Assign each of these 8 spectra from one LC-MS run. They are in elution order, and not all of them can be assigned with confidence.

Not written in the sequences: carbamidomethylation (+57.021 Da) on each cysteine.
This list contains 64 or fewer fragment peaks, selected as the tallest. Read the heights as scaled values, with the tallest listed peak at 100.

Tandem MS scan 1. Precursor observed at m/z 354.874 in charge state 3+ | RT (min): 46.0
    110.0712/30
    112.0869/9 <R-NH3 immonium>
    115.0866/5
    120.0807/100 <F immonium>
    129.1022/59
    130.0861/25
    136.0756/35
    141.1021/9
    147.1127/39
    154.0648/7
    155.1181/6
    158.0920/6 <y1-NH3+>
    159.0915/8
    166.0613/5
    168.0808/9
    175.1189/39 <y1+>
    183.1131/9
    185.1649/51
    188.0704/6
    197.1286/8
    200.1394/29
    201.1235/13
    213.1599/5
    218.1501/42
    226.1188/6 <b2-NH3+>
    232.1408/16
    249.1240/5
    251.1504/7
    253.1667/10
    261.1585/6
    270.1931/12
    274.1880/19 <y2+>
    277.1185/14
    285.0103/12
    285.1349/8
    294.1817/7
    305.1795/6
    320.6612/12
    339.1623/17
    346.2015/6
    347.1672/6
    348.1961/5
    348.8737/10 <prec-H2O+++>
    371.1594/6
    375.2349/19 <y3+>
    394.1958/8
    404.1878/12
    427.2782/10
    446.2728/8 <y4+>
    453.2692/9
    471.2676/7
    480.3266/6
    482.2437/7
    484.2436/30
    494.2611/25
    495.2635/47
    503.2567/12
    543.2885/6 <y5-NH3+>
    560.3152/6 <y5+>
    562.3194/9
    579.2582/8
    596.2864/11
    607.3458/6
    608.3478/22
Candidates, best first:
1. KNIFNATVR 90%
Monoisotopic mass: 1061.5982 Da
Matched intensity: 23%
Bonds covered: 5 of 8
Neutral mass: 1061.600 Da

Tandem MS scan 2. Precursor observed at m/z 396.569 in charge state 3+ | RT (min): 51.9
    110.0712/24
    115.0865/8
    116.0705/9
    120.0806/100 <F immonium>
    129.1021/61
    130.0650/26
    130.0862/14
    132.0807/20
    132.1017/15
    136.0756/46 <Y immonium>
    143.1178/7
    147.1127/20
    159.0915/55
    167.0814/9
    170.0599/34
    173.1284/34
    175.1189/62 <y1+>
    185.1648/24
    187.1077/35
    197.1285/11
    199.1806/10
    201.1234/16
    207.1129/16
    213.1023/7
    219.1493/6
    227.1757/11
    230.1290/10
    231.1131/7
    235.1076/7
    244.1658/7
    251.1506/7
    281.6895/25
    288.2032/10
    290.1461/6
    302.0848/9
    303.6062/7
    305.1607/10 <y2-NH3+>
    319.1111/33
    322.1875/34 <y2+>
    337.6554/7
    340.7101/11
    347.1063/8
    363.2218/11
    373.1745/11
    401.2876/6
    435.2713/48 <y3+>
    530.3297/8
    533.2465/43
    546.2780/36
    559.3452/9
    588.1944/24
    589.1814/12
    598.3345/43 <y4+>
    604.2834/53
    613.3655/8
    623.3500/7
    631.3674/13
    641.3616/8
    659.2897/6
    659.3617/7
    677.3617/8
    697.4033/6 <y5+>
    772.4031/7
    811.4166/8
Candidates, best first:
1. SKKFVYLFR 90%
Monoisotopic mass: 1186.6863 Da
Matched intensity: 28%
Bonds covered: 5 of 8
Neutral mass: 1186.685 Da

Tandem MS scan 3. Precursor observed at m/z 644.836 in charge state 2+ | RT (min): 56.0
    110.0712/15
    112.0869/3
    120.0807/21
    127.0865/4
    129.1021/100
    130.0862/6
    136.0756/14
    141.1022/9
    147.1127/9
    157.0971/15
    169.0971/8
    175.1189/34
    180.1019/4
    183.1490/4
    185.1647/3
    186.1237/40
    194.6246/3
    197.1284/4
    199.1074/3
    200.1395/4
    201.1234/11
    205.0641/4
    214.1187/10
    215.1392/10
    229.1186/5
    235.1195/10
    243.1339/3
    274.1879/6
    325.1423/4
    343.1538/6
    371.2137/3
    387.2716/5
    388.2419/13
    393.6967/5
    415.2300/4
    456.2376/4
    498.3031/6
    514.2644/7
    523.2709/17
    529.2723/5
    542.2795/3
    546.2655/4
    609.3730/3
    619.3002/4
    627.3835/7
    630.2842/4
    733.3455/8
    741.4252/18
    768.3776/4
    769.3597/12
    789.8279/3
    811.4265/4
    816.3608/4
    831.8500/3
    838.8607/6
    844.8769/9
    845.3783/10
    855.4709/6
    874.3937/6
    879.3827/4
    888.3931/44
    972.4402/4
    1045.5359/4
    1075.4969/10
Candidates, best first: not identified
Neutral mass: 1287.657 Da

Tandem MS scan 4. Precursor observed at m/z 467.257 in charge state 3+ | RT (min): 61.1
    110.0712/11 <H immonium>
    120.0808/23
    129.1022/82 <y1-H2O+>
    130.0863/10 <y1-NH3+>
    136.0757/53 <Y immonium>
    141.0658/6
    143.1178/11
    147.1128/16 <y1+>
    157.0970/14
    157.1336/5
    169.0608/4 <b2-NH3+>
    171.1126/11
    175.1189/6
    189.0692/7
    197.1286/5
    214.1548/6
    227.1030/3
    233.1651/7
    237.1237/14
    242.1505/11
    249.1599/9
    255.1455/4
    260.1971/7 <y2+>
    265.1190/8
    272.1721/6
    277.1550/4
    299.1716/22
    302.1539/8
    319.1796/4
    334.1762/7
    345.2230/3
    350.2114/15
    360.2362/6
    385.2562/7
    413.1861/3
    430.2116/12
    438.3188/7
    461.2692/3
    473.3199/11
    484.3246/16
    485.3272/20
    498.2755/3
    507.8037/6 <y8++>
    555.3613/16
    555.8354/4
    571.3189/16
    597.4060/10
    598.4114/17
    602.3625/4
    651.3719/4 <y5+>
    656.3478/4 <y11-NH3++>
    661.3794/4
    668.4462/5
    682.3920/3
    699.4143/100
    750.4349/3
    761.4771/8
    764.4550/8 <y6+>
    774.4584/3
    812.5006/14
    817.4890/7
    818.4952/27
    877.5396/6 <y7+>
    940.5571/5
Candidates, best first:
1. ANEAHLLYEVLK 95%
Monoisotopic mass: 1398.7507 Da
Matched intensity: 28%
Bonds covered: 6 of 11
Neutral mass: 1398.749 Da
Looks chimeric with: IGYLVIPR (2+), giving 171.1126 is b2+; 175.1189 is y1+; 272.1721 is y2+; 334.1762 is b3+; 385.2562 is y3+; 484.3246 is y4+; 597.4060 is y5+; 817.4890 is y7+

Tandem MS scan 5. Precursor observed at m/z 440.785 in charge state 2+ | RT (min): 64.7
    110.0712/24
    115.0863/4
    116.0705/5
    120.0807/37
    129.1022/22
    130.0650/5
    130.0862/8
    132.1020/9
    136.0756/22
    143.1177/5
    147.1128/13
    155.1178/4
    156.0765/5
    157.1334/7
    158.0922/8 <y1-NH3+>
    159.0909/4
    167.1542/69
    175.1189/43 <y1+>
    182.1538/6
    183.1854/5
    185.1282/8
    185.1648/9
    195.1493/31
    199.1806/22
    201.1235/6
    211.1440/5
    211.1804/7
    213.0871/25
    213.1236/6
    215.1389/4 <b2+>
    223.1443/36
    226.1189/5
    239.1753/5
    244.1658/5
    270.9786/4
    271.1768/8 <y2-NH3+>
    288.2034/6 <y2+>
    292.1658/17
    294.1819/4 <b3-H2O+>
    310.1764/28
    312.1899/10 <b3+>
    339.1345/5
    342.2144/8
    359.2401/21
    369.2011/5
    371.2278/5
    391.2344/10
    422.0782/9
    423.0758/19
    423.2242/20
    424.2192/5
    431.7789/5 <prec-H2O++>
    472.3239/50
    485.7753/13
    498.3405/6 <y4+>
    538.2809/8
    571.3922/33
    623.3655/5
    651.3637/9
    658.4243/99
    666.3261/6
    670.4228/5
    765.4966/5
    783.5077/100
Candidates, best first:
1. TIPAIPLR 60%
Neutral mass: 879.555 Da

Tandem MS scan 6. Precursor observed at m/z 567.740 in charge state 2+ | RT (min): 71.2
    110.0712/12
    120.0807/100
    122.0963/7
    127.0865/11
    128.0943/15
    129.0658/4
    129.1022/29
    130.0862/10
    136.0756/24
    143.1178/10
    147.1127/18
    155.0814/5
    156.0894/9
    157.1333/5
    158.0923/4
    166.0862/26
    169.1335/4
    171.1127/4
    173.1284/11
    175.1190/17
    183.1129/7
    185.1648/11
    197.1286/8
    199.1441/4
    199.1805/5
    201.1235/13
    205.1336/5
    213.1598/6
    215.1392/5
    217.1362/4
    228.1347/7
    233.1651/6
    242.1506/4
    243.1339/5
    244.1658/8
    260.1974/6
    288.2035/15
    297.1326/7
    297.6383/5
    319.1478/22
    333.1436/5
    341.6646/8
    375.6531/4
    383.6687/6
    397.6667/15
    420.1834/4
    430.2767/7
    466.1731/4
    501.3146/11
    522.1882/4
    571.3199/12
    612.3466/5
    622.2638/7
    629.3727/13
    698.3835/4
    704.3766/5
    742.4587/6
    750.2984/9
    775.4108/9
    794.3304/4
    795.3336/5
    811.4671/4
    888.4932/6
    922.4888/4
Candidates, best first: no peptide assigned
Neutral mass: 1133.465 Da

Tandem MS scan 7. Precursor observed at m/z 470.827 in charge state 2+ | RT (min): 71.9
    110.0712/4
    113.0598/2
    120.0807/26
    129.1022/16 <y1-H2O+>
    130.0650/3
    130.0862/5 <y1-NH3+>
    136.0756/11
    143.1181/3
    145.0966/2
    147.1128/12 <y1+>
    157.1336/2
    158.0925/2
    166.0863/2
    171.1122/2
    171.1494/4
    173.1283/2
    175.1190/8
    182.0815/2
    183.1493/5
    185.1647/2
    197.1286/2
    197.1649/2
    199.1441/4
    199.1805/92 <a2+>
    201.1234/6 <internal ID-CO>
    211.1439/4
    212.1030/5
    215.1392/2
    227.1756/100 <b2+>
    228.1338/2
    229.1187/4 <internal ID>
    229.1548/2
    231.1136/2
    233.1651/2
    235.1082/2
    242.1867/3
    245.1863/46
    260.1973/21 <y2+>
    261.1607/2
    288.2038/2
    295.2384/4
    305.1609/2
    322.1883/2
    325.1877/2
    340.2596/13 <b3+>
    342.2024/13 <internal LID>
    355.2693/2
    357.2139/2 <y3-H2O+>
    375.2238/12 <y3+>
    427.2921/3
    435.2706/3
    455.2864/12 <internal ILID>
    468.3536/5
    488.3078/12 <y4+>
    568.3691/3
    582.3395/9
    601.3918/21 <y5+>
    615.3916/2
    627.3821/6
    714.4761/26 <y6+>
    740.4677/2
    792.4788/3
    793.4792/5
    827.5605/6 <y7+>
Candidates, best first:
1. LLILIDLK 99%
Monoisotopic mass: 939.6369 Da
Matched intensity: 64%
Bonds covered: 7 of 7
Neutral mass: 939.639 Da
Looks chimeric with: KIIIM(ox)PLFLFR (3+), giving 175.1190 is y1+; 242.1867 is b2+; 322.1883 is y2+; 355.2693 is b3+; 435.2706 is y3+; 468.3536 is b4+; 582.3395 is y4+; 615.3916 is b5+; 792.4788 is y6+

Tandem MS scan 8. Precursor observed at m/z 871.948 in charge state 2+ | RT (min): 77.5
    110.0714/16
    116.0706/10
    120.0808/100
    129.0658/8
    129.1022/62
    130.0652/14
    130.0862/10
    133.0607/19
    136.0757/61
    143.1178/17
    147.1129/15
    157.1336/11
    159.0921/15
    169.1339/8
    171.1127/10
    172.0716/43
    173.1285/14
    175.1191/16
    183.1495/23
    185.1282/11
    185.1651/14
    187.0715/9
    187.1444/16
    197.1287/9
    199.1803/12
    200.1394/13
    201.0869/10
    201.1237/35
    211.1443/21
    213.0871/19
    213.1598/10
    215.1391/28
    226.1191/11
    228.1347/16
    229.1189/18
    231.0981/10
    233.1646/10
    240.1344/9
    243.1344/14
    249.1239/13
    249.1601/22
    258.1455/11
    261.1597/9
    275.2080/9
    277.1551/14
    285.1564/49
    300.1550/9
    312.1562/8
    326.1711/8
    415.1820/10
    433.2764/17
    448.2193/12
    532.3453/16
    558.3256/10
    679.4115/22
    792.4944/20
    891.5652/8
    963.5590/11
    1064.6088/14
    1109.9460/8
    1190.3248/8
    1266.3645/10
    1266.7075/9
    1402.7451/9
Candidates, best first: unidentified
Neutral mass: 1741.881 Da

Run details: enzyme=trypsin. The mass spectrometer used was Orbitrap Exploris 480, with HCD as the fragmentation method.